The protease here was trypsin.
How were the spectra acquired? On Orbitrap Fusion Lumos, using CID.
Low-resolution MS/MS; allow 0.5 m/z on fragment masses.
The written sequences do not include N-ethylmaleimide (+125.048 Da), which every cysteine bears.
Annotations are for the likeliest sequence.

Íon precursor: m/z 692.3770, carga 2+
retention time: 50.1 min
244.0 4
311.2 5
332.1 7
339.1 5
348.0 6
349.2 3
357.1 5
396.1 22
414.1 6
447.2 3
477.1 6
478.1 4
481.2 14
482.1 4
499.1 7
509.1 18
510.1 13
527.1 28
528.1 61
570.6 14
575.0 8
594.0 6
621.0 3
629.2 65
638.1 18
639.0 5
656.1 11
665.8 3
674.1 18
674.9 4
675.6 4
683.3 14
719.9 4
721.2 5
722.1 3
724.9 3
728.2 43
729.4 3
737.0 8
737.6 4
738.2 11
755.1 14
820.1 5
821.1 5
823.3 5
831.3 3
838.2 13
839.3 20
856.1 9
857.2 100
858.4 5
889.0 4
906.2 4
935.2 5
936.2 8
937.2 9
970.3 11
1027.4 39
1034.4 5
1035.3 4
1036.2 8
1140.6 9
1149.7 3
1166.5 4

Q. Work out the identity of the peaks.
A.
- 332.1: y3 +NAK
- 528.1: y5 +PV
- 629.2: y6 +T
- 728.2: y7 +V
- 857.2: y8 +E
- 970.3: y9 +I
- 1027.4: y10 +G
- 1140.6: y11 +I
- 570.6: y11 2+
- 244.0: b2 +EN
- 357.1: b3 +I
- 527.1: b5 +GI
- 656.1: b6 +E
- 755.1: b7 +V
- 856.1: b8 +T
- 1166.5: b11 +PVN
- 339.1: b3-H2O
- 509.1: b5-H2O
- 638.1: b6-H2O
- 738.2: b7-NH3
- 838.2: b8-H2O
- 935.2: b9-H2O
- 936.2: b9-NH3
- 1034.4: b10-H2O
- 499.1: a5
- 839.3: y8-H2O or b8-NH3
- 683.3: precursor-H2O 2+
- 858.4: y8 iso1

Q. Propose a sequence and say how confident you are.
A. ENIGIEVTPVNAK (0.99)

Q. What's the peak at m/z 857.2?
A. The peak at m/z 857.2 belongs to y8, i.e. the last 8 residues (EVTPVNAK), charge 1+.

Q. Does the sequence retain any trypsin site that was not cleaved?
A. There are none.